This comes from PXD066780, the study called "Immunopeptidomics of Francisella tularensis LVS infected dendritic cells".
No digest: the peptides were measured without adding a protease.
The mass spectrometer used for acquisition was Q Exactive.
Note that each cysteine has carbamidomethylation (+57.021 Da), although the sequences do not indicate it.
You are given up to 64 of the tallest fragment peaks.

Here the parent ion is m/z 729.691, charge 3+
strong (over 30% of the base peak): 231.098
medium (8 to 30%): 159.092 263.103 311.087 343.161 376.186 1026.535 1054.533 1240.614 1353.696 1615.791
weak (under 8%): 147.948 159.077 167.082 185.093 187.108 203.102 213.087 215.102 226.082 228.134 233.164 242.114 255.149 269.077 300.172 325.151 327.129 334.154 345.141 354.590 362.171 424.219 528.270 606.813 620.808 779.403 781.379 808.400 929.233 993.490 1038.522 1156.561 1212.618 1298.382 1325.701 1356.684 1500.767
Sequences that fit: {"TGTTVYRQFWIFDVQNPD": 0.99}
Modified residues: none; Formula: C101H143N25O30; Explained intensity: 79%; Bond coverage: 9 of 17; From protein: Platelet glycoprotein 4 (Cd36, Q08857); Order not fixed by the main ion series: T1-G2, T3-R7, Q8-F9, V14-Q15, P17-D18
Peaks accounted for: {"b_2": 159.08, "immonium W": 159.09, "int TT-H2O": 185.09, "int DV-CO": 187.11, "int TT": 203.10, "y_2-H2O": 213.09, "int DV": 215.10, "int VQ": 228.13, "y_2": 231.10, "b_3-H2O": 242.11, "int FD": 263.10, "int WI": 300.17, "y_3-H2O": 327.13, "int FW": 334.15, "b_4-H2O": 343.16, "y_3": 345.14, "int FDV": 362.17, "int IFD": 376.19, "b_10(2+)": 620.81, "b_7": 779.40, "b_13(2+)": 808.40, "a_9": 1026.54, "b_9": 1054.53, "a_10": 1212.62, "b_10": 1240.61, "a_11": 1325.70, "b_11": 1353.70, "b_12": 1500.77, "b_13": 1615.79}